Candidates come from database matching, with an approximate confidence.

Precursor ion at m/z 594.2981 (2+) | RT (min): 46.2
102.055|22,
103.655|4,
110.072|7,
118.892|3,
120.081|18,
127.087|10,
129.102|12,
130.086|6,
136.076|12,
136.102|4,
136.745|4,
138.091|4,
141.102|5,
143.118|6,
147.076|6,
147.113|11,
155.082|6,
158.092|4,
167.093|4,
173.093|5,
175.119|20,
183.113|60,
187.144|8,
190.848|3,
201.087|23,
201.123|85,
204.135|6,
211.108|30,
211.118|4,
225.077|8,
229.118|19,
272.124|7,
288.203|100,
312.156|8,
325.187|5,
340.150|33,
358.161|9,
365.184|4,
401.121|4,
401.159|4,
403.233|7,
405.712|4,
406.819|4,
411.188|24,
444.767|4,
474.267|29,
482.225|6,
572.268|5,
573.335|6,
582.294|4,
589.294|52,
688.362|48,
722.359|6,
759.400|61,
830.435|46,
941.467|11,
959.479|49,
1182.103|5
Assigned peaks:
a1: 102.055
y1-17: 158.092
EA-28 internal: 173.093
y1: 175.119
EA internal: 201.087
a2: 201.123
b2-18: 211.108
b2: 229.118
EAA internal: 272.124
y2: 288.203
b3-18: 340.150
b3: 358.161
y3: 403.233
b4-18: 411.188
y4: 474.267
b5-18: 482.225
y5-17: 572.268
y5: 589.294
y6: 688.362
y7: 759.400
y8: 830.435
y9-18: 941.467
y9: 959.479
Assignment: EVEAAVDADLR
Match confidence: secure
Alternatives: none in contention
Formula: C49H82N14O20
Monoisotopic mass: 1186.5830 Da
Matched intensity: 72%
Cleavages seen: 9 of 10
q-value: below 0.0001
Order not shown by the fragments: E1-V2

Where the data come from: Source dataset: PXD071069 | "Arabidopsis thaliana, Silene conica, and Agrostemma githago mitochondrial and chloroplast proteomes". The study asks how loss of mitochondrial tRNA and ribosomal protein genes has reshaped the mitochondrial translation machinery, by comparing proteomes of purified mitochondria, purified chloroplasts and total leaf tissue across flowering plants with different mitochondrial gene content. Two biological replicates were taken per species and sample type. This subset holds the Arabidopsis thaliana purified chloroplast replicates. The sample: organism: Arabidopsis thaliana; strain: Col-0; material: purified chloroplasts from rosette leaves; time: about 9 weeks after sowing; medium: potting mix, short day (10 h light); extract: PreOmics iST lysis, S-trap tryptic digest. Enzyme: trypsin. Setup: Q Exactive HF, HCD.